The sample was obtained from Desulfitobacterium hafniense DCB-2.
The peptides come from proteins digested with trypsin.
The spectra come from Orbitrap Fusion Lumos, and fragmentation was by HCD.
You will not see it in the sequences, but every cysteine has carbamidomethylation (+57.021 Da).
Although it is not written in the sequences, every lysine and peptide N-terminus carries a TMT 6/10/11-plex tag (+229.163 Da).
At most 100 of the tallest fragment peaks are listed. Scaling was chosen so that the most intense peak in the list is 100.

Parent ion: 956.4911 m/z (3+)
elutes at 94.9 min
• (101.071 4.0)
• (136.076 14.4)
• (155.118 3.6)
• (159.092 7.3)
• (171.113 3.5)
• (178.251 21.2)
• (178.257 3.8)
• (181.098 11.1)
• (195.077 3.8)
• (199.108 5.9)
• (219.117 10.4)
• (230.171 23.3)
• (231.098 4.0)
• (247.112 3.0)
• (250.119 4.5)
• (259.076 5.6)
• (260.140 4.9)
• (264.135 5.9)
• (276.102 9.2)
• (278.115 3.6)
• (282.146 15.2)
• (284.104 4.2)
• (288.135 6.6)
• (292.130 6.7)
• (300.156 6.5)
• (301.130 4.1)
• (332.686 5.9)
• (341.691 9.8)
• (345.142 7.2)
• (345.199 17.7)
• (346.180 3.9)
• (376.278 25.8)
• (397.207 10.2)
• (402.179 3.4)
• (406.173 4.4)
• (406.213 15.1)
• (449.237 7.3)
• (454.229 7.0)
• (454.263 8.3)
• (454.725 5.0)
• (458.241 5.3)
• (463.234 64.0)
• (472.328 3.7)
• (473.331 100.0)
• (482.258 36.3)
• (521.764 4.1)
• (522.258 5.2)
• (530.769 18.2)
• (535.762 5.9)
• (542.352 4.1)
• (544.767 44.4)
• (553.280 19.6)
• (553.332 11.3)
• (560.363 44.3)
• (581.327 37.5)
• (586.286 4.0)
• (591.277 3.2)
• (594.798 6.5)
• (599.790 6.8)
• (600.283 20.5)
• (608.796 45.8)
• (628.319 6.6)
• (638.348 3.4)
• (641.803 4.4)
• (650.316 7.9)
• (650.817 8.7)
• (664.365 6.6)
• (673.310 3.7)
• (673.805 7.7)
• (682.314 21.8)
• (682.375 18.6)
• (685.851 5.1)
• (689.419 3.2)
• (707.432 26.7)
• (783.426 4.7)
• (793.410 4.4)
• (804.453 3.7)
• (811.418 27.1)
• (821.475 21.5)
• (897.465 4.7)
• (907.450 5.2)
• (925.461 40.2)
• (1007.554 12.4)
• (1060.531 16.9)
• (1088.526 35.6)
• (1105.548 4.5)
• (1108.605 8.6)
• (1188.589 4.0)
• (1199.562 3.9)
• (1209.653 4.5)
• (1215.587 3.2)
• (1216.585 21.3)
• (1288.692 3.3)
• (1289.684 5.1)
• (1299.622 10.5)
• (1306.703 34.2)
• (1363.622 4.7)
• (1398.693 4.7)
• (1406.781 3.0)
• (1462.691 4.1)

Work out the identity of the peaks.
376.278 y1, 473.331 y2, 560.363 y3, 707.432 y4, 821.475 y5, 1007.554 y6, 1108.605 y7, 1209.653 y8, 1306.703 y9, 345.199 b1, 482.258 b2, 581.327 b3, 682.375 b4, 341.691 b4++, 811.418 b5, 406.213 b5++, 925.461 b6, 463.234 b6++, 1088.526 b7, 544.767 b7++, 1216.585 b8, 608.796 b8++, 1363.622 b9, 682.314 b9++, 1462.691 b10, 542.352 y3-H2O, 689.419 y4-H2O, 804.453 y5-NH3, 1288.692 y9-H2O, 1289.684 y9-NH3, 664.365 b4-H2O, 332.686 b4-H2O++, 793.410 b5-H2O, 397.207 b5-H2O++, 907.450 b6-H2O, 454.229 b6-H2O++, 454.725 b6-NH3++, 535.762 b7-H2O++, 1199.562 b8-NH3, 599.790 b8-H2O++, 600.283 b8-NH3++, 1299.622 b9-CH4SO, 673.310 b9-H2O++, 673.805 b9-NH3++, 1398.693 b10-CH4SO, 454.263 a2, 553.332 a3, 783.426 a5, 897.465 a6, 1060.531 a7, 1188.589 a8, 171.113 int(PT-CO), 181.098 int(PT-H2O), 199.108 int(PT), 219.117 int(M(ox)V-CO), 231.098 int(TE), 247.112 int(M(ox)V), 250.119 int(NY-CO), 260.140 int(TW-CO), 264.135 int(YQ-CO), 276.102 int(QM(ox)), 278.115 int(NY), 282.146 int(PTT-H2O), 288.135 int(TW), 292.130 int(YQ), 300.156 int(PTT), 301.130 int(WN), 345.142 int(TEN), 346.180 int(M(ox)VV), 402.179 int(TWN), 406.173 int(NYQ), 101.071 immonium Q, 136.076 immonium Y, 159.092 immonium W, 230.171 cleaved tag

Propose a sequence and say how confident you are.
1. DHVTENYQM(ox)VVPTTWNFSPK (prob. 99%)

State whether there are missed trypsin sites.
Count: 0.

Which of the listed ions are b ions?
b1, b2, b3, b4, b5, b6, b7, b8, b9 and b10.